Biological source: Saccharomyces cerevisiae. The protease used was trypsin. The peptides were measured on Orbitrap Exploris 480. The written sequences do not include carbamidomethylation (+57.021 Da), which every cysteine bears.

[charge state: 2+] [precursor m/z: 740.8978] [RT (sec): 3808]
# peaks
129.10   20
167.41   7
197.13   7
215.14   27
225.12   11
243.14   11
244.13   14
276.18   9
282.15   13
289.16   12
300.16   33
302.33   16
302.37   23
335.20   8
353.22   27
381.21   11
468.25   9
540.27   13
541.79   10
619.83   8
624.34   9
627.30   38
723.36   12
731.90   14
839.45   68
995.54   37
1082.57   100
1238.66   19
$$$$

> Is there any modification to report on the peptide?
No modification to report.

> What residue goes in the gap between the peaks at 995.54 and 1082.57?
The observed gap, 87.03, agrees with the residue mass of serine (S), 87.03.

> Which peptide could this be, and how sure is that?
EIGVSGVVLSNHGGR
Probability: 99%
Close rivals: none close

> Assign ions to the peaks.
215.14 is a2; 225.12 is b2-H2O; 243.14 is b2; 244.13 is internal GVS; 282.15 is b3-H2O; 289.16 is y3; 300.16 is b3; 381.21 is b4-H2O; 540.27 is y5; 541.79 is y11²⁺; 624.34 is b7-H2O; 627.30 is y6; 723.36 is y7-NH3; 731.90 is precursor-H2O²⁺; 839.45 is y8; 995.54 is y10; 1082.57 is y11; 1238.66 is y13

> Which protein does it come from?
L-lactate dehydrogenase (cytochrome) (CYB2, P00175), residues 442 to 456.

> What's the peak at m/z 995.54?
For m/z 995.54, the assignment is y10: the last 10 residues (GVVLSNHGGR), charge 1+.